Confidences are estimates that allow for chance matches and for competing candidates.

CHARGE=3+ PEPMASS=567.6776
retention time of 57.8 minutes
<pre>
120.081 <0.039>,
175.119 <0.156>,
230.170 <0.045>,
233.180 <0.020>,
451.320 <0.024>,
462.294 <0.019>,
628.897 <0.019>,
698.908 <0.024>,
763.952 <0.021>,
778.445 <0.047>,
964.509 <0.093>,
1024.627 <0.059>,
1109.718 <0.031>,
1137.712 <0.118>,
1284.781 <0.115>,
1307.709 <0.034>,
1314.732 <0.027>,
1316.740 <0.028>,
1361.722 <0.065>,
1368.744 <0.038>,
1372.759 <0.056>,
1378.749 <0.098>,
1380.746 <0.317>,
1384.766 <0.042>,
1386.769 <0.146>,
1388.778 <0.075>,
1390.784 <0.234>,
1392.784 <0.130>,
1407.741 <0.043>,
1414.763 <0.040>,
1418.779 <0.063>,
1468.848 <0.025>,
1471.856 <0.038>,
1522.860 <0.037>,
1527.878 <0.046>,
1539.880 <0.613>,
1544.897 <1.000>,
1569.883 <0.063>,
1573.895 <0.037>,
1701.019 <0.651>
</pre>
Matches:
* [TMTpro]-K[TMTpro]GETIFIER (0.90)
Modifications: a TMTpro tag on the N-terminus and a TMTpro tag on K1; Error: -0.5 ppm; Matched intensity: 28%; Backbone bonds with an ion: 6 of 8; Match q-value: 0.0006; Protein match: Protein-lysine N-trimethyltransferase SMYD5 (Smyd5, D3ZII8); Taxon: Rattus norvegicus; Order not shown by the fragments: G2-E3, I7-E8
Interpreted peaks: imm. F (120.08), y1 (175.12), b3++ (462.29), b8++ (763.95), y6 (778.45), y8 (964.51), b4 (1024.63), a5 (1109.72), b5 (1137.71), b6 (1284.78), parent (1701.02)

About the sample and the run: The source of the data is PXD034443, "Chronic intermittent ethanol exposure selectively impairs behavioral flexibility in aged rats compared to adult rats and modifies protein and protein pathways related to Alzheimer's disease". The sample is from Rattus norvegicus. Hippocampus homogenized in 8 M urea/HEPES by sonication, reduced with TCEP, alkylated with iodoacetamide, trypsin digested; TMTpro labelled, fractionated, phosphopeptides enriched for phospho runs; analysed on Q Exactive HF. Sample conditions: material: hippocampus; time: young adult (8 weeks old at start); tmt mix: ethanol gavage and water gavage rats; fraction: 6. Peptides were produced with trypsin as the protease. Mass spectrometer: Q Exactive HF.